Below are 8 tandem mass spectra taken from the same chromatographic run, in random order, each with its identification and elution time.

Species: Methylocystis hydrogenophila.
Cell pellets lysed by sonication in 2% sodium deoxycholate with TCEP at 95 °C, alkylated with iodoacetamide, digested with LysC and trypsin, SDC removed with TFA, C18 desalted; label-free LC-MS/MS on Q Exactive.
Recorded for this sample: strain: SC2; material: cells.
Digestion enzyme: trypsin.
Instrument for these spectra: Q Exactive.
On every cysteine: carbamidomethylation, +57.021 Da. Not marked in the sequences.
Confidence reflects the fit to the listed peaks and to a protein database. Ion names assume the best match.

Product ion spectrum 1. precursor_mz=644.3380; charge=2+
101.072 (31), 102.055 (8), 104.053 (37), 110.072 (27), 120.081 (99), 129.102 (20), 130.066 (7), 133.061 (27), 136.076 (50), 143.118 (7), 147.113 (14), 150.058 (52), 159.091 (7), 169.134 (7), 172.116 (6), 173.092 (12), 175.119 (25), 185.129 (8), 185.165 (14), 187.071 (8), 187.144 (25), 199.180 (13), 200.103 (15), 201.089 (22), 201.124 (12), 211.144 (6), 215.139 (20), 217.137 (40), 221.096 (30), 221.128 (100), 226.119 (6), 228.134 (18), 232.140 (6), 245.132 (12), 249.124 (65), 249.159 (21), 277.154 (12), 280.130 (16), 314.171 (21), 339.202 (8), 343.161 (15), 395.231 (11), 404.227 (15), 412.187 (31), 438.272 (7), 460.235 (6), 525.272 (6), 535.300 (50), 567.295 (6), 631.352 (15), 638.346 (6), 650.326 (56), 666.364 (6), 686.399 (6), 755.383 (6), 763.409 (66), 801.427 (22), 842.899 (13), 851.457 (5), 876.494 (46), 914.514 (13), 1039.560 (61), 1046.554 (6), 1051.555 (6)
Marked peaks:
* 175.119 = y1
* 232.140 = y2
* 535.300 = y5
* 650.326 = y6
* 763.409 = y7
* 876.494 = y8
* 1039.560 = y9
* 249.124 = b2
* 412.187 = b3
* 525.272 = b4
* 221.128 = a2
* 249.159 = int. YL-CO
* 277.154 = int. YL
* 120.081 = imm(F)
* 136.076 = imm(Y)
Candidate: TFYLLDGFVGR [0.99]
Eluted at 101.6 min

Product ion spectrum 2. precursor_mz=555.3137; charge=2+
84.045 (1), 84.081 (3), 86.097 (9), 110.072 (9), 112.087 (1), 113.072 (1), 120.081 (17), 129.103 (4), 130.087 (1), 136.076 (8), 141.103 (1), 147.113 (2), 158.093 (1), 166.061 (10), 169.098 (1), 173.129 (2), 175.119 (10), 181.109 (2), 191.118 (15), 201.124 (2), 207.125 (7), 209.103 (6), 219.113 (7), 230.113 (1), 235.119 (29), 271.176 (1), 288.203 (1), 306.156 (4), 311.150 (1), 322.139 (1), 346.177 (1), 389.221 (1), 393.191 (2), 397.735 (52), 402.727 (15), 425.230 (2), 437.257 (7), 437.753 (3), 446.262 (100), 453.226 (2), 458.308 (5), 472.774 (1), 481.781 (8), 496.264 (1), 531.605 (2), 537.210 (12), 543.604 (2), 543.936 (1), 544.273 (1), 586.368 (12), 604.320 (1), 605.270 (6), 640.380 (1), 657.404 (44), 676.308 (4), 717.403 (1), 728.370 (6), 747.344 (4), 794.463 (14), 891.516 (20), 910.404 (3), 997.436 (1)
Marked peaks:
* 175.119 = y1
* 288.203 = y2
* 458.308 = y4
* 586.368 = y5
* 657.404 = y6
* 794.463 = y7
* 397.735 = y7++
* 891.516 = y8
* 446.262 = y8++
* 481.781 = y9++
* 219.113 = b2
* 453.226 = b4
* 158.093 = y1-NH3
* 271.176 = y2-NH3
* 640.380 = y6-NH3
* 389.221 = y7-NH3++
* 437.753 = y8-NH3++
* 191.118 = a2
* 425.230 = a4
* 141.103 = int. AP-CO
* 169.098 = int. AP
* 181.109 = int. HA-CO
* 207.125 = int. PH-CO
* 209.103 = int. HA
* 235.119 = int. PH
* 306.156 = int. APH
* 604.320 = int. PHAQGL
* 84.045 = imm(Q-NH3)
* 86.097 = imm(L/I)
* 110.072 = imm(H)
* 112.087 = imm(R-NH3)
* 120.081 = imm(F)
Candidate: FAPHAQGLLR [0.99]
Eluted at 41.7 min

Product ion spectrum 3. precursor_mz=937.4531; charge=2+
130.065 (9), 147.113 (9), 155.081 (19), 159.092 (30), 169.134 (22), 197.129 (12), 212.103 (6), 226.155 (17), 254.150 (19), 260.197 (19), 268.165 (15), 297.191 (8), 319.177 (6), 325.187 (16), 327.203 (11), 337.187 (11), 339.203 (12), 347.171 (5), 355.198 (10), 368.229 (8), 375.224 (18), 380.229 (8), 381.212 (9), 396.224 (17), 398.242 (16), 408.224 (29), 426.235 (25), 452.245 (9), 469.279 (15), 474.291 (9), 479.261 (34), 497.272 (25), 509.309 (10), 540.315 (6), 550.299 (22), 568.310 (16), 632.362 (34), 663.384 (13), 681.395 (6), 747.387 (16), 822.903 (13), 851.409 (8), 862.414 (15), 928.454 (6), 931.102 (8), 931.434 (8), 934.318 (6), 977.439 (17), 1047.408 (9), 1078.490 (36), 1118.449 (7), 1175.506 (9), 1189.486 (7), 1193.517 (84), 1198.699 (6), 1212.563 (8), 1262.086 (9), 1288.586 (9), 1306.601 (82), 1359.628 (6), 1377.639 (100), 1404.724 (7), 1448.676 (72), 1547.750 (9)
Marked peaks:
* 147.113 = y1
* 260.197 = y2
* 375.224 = y3
* 474.291 = y4
* 632.362 = y6
* 747.387 = y7
* 862.414 = y8
* 977.439 = y9
* 1078.490 = y10
* 1193.517 = y11
* 1306.601 = y12
* 1377.639 = y13
* 1448.676 = y14
* 1547.750 = y15
* 822.903 = y16++
* 851.409 = y17++
* 426.235 = b5
* 497.272 = b6
* 568.310 = b7
* 681.395 = b8
* 1175.506 = y11-H2O
* 1288.586 = y12-H2O
* 1359.628 = y13-H2O
* 155.081 = b2-H2O
* 212.103 = b3-H2O
* 408.224 = b5-H2O
* 479.261 = b6-H2O
* 550.299 = b7-H2O
* 663.384 = b8-H2O
* 398.242 = a5
* 469.279 = a6
* 540.315 = a7
* 928.454 = parent-H2O++
* 169.134 = int. PV-CO
* 197.129 = int. PV
* 254.150 = int. GPV
* 268.165 = int. PVA
* 325.187 = int. GPVA
* 339.203 = int. PVAA
* 355.198 = int. TGPV
Candidate: ATGPVAALDTDDDGTVDLK [0.99]
Eluted at 66.9 min

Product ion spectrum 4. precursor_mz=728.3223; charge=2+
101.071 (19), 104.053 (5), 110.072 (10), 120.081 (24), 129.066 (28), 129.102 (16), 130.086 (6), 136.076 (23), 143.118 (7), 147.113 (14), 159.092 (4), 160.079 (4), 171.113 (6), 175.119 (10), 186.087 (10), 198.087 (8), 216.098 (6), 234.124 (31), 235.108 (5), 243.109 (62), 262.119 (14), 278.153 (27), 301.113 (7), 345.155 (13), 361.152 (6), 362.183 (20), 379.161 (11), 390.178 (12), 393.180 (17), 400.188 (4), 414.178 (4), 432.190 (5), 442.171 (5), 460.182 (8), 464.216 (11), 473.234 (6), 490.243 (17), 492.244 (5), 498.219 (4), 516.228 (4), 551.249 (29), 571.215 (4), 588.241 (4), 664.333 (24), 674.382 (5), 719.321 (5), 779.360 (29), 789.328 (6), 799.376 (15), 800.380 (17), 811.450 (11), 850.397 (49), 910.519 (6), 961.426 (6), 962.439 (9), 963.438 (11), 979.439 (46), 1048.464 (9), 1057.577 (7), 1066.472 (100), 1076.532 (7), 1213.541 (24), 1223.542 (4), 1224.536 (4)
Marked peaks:
* 147.113 = y1
* 278.153 = y2
* 393.180 = y3
* 464.216 = y4
* 551.249 = y5
* 664.333 = y6
* 779.360 = y7
* 850.397 = y8
* 979.439 = y9
* 1066.472 = y10
* 1213.541 = y11
* 129.066 = b2
* 243.109 = b3
* 390.178 = b4
* 129.102 = y1-H2O
* 130.086 = y1-NH3
* 961.426 = y9-H2O
* 1048.464 = y10-H2O
* 460.182 = b5-NH3
* 588.241 = b6-H2O
* 101.071 = a2
* 362.183 = a4
* 719.321 = parent-H2O++
* 186.087 = int. AN
* 234.124 = int. NF-CO
* 235.108 = int. FS
* 262.119 = int. NF
* 104.053 = imm(M)
* 120.081 = imm(F)
Candidate: GANFSEADLSADMK [0.99]
Looks chimeric with: NTYIYPPDPSMR, charge 2, m/z 727.34; its peaks: y1 175.119, b2 216.098, b3 379.161, y4 490.243, b4 492.244, y7 799.376, y8 962.439
Eluted at 58.6 min

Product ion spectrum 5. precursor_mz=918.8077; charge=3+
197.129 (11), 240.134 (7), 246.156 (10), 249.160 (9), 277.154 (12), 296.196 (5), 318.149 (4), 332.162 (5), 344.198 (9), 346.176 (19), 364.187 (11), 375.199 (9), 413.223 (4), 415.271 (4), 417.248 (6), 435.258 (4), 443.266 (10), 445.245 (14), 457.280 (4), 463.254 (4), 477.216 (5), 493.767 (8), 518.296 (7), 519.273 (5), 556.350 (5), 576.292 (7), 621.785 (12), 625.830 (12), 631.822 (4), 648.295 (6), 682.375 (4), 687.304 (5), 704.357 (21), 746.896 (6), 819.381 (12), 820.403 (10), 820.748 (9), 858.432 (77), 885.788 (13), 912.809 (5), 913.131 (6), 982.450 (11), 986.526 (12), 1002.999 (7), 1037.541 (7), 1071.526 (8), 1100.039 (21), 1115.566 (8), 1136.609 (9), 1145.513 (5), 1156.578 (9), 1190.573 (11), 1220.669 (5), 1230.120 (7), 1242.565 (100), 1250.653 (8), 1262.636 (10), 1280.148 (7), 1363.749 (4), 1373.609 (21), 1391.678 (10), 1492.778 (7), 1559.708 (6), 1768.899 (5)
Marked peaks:
* 246.156 = y2
* 375.199 = y3
* 648.295 = y6
* 858.432 = y8
* 986.526 = y9
* 493.767 = y9++
* 1115.566 = y10
* 1262.636 = y11
* 631.822 = y11++
* 1391.678 = y12
* 1002.999 = y18++
* 1071.526 = y19++
* 1100.039 = y20++
* 1156.578 = y21++
* 1230.120 = y22++
* 885.788 = y24+++
* 197.129 = b2
* 296.196 = b3
* 443.266 = b4
* 556.350 = b5
* 1037.541 = b10
* 519.273 = b10++
* 1136.609 = b11
* 1250.653 = b12
* 625.830 = b12++
* 1363.749 = b13
* 682.375 = b13++
* 1492.778 = b14
* 746.896 = b14++
* 1768.899 = b16
* 415.271 = a4
* 912.809 = parent-H2O+++
* 913.131 = parent-NH3+++
* 344.198 = int. PVF
* 417.248 = int. VFIG
* 457.280 = int. PVFI
Candidate: VPVFIGHSEAVNIEFEKPISADEAR [0.99]
Eluted at 77.6 min

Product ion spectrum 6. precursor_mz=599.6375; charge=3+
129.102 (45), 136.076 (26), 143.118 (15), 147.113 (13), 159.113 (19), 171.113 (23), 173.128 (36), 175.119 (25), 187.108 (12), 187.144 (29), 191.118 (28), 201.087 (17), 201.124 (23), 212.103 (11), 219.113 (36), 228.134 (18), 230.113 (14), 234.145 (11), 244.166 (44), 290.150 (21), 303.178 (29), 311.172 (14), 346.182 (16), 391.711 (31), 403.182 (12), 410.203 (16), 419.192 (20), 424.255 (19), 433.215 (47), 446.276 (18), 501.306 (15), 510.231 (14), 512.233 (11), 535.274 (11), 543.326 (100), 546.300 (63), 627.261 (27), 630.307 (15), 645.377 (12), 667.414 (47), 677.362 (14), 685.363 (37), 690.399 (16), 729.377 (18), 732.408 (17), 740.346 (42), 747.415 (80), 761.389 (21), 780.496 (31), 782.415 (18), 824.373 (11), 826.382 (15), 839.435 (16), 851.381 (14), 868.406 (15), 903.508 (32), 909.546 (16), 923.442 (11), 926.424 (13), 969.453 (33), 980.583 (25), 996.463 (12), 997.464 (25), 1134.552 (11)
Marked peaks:
* 147.113 = y1
* 234.145 = y2
* 512.233 = y4
* 627.261 = y5
* 740.346 = y6
* 868.406 = y7
* 969.453 = y8
* 187.108 = b2
* 403.182 = b4
* 729.377 = b8
* 129.102 = y1-H2O
* 851.381 = y7-NH3
* 159.113 = a2
* 136.076 = imm(Y)
Candidate: VSSEVVGAVTQIDDYSK [0.99]
Eluted at 70.2 min

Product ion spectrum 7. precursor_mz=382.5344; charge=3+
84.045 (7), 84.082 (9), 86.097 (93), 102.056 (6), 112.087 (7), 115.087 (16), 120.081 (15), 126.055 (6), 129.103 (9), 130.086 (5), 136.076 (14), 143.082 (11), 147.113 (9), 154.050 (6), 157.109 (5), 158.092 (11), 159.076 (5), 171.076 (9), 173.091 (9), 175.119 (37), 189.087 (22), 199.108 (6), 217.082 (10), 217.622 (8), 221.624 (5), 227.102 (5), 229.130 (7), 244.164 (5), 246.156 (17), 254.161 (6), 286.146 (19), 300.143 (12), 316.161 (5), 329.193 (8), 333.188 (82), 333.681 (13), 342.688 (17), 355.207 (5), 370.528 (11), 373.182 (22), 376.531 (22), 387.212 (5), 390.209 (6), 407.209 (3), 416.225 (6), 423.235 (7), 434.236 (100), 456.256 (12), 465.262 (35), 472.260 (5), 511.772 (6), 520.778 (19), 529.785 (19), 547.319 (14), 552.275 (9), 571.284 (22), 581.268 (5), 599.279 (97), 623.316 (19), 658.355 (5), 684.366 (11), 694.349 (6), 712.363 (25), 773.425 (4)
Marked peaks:
* 175.119 = y1
* 246.156 = y2
* 333.188 = y3
* 434.236 = y4
* 217.622 = y4++
* 547.319 = y5
* 387.212 = y7++
* 465.262 = y8++
* 529.785 = y9++
* 217.082 = b2
* 373.182 = b3
* 599.279 = b5
* 300.143 = b5++
* 712.363 = b6
* 407.209 = b7++
* 157.109 = y1-H2O
* 158.092 = y1-NH3
* 229.130 = y2-NH3
* 316.161 = y3-NH3
* 416.225 = y4-H2O
* 658.355 = y6-H2O
* 456.256 = y8-H2O++
* 520.778 = y9-H2O++
* 581.268 = b5-H2O
* 694.349 = b6-H2O
* 189.087 = a2
* 571.284 = a5
* 684.366 = a6
* 376.531 = parent-H2O+++
* 159.076 = int. SA
* 199.108 = int. PE-CO
* 227.102 = int. PE
* 254.161 = int. RP
* 84.045 = imm(E-H2O)
* 86.097 = imm(L/I)
* 102.056 = imm(E)
* 112.087 = imm(R-NH3)
Candidate: SERPELTSAR [0.99]
Eluted at 18.8 min

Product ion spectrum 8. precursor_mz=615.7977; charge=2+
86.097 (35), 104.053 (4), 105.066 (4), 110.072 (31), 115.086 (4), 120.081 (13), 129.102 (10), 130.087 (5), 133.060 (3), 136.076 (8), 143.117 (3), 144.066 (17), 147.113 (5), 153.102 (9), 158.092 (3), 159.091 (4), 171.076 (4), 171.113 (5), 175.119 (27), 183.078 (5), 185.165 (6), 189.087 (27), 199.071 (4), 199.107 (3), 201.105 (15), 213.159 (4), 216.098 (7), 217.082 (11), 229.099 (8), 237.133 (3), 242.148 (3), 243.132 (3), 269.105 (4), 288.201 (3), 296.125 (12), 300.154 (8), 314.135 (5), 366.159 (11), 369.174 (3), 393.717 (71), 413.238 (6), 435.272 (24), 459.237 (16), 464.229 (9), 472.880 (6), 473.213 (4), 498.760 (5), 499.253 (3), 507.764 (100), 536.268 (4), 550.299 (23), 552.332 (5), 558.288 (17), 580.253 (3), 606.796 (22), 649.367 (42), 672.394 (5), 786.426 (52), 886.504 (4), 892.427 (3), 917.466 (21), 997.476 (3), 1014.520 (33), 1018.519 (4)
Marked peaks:
* 175.119 = y1
* 288.201 = y2
* 435.272 = y3
* 550.299 = y4
* 649.367 = y5
* 786.426 = y6
* 393.717 = y6++
* 917.466 = y7
* 459.237 = y7++
* 1014.520 = y8
* 507.764 = y8++
* 558.288 = y9++
* 217.082 = b2
* 314.135 = b3
* 158.092 = y1-NH3
* 498.760 = y8-H2O++
* 499.253 = y8-NH3++
* 199.071 = b2-H2O
* 296.125 = b3-H2O
* 189.087 = a2
* 606.796 = parent-H2O++
* 171.113 = int. TP-CO
* 199.107 = int. TP
* 201.105 = int. PM-CO
* 229.099 = int. PM
* 237.133 = int. HV
* 269.105 = int. MH
* 366.159 = int. PMH
* 580.253 = int. PMHVD
* 86.097 = imm(L/I)
* 104.053 = imm(M)
* 110.072 = imm(H)
* 120.081 = imm(F)
Candidate: DTPMHVDFLR [0.99]
Eluted at 65.6 min